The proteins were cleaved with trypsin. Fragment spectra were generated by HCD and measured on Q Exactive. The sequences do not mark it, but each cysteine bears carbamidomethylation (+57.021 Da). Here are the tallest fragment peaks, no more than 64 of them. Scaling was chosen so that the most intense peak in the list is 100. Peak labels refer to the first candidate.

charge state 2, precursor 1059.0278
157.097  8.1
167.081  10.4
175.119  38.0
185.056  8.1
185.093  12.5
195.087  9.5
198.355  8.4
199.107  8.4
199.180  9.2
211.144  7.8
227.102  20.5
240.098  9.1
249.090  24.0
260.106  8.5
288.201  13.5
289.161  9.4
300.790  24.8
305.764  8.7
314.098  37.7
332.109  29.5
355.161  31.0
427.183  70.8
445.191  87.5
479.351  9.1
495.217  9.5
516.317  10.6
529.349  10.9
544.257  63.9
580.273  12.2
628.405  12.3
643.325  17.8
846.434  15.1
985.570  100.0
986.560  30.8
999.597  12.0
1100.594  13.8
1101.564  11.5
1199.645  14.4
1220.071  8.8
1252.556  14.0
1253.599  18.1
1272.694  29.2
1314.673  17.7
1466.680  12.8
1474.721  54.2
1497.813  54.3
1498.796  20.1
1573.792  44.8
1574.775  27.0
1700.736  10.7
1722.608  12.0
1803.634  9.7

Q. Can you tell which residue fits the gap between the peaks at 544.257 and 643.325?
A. The match is valine (V): gap 99.068, residue mass 99.068.

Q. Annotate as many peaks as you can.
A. 175.119 = y(1) +R, 288.201 = y(2) +L, 985.570 = y(8), 1100.594 = y(9) +D, 1199.645 = y(10) +V, 1314.673 = y(11) +D, 1474.721 = y(12) +C, 1573.792 = y(13) +V, 332.109 = b(3) +(ac)-SDS, 445.191 = b(4) +L, 544.257 = b(5) +V, 643.325 = b(6) +V, 314.098 = b(3)-H2O, 427.183 = b(4)-H2O, 199.107 = internal-PE-CO, 227.102 = internal-PE, 260.106 = internal-VC

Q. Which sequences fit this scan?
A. (ac)-SDSLVVCDVDPELKETLR
How sure: 99%
Other contenders: nothing close